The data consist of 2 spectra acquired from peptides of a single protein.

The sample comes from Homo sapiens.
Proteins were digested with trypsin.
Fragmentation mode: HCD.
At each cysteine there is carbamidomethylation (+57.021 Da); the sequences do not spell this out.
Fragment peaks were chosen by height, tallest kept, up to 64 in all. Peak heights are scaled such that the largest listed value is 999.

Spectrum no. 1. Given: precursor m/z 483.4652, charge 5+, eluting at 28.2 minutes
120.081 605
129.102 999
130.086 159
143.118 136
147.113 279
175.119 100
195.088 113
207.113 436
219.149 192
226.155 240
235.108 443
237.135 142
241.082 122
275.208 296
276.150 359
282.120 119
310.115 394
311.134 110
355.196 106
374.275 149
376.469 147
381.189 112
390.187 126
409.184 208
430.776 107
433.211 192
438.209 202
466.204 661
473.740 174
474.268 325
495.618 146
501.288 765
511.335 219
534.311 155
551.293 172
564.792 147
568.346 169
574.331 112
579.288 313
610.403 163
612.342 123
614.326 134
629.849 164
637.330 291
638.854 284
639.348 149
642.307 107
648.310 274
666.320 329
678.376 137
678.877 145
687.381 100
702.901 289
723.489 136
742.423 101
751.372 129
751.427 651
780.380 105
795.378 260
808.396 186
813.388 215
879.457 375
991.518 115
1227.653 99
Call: N(deam)GHVGISFVPKETGEHLVHVKK (prob. 99%)
Matched peaks: y1 (147.113) | y2 (275.208) | y3 (374.275) | y4 (511.335) | y5 (610.403) | y6 (723.489) | y7^2 (430.776) | y10^2 (574.331) | y11^2 (638.854) | y12^2 (702.901) | y13^2 (751.427) | y13^3 (501.288) | y14^3 (534.311) | y16^3 (612.342) | b3 (310.115) | b4 (409.184) | b5 (466.204) | b6 (579.288) | b7 (666.320) | b8 (813.388) | y1-H2O (129.102) | y1-NH3 (130.086) | y11-H2O^2 (629.849) | y13-H2O^2 (742.423) | b7-H2O (648.310) | b8-H2O (795.378) | a3 (282.120) | a4 (381.189) | a5 (438.209) | a6 (551.293) | internal GH (195.088) | internal SF-CO (207.113) | internal PK (226.155) | internal SF (235.108) | internal HV (237.135) | internal PKE (355.196) | internal PKETGE (642.307) | immonium F (120.081)

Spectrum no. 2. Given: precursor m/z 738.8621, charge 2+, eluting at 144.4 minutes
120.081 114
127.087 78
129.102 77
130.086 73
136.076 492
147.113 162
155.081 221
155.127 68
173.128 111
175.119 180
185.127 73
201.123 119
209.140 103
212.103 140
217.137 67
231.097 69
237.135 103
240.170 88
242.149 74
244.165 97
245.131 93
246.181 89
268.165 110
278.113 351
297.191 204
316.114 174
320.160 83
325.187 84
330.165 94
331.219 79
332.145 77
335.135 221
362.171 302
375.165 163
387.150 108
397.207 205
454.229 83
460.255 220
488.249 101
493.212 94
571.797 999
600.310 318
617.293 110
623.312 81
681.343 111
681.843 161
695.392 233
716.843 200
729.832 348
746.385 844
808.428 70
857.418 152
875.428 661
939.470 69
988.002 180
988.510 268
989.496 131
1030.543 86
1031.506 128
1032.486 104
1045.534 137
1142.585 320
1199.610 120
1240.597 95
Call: (carb)-AYGPGIEPTGNMVK (prob. 99%)
Matched peaks: y1 (147.113) | y2 (246.181) | y7 (746.385) | y8 (875.428) | y9 (988.510) | y10 (1045.534) | y11 (1142.585) | y11^2 (571.797) | y12 (1199.610) | y12^2 (600.310) | y13^2 (681.843) | b2 (278.113) | b3 (335.135) | y1-H2O (129.102) | y1-NH3 (130.086) | y8-H2O (857.418) | internal GP-CO (127.087) | internal GP (155.081) | internal GPG (212.103) | internal PGI (268.165) | internal GPGI (325.187) | internal YGPG (375.165) | internal PGIE (397.207) | immonium Y (136.076)

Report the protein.
Filamin-A (FLNA, P21333).